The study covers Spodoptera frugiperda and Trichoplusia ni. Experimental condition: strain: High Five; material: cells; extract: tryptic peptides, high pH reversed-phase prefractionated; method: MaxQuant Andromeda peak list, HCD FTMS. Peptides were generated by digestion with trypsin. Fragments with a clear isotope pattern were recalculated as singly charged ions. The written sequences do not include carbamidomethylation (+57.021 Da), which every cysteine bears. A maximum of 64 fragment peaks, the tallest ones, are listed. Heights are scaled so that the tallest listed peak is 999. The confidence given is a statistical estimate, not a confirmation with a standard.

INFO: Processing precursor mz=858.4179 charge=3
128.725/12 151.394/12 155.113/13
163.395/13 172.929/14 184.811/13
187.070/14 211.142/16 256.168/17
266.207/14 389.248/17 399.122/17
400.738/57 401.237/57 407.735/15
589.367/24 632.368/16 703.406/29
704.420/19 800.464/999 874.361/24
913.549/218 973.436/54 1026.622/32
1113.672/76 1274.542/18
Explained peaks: 187.070 [int. GE] | 256.168 [b3] | 389.248 [y3] | 400.738 [y7 2+] | 401.237 [y7 2+ iso1] | 589.367 [y5] | 703.406 [y6] | 800.464 [y7] | 874.361 [b8] | 913.549 [y8] | 973.436 [b9] | 1026.622 [y9] | 1113.672 [y10] | 1274.542 [b12]
Peptide matches:
- AALEDDMQVDGEDASLLPNSLTIR | 0.90
Modifications: none | Cleavages seen: 11 of 23 | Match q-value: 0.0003 | Species: Trichoplusia ni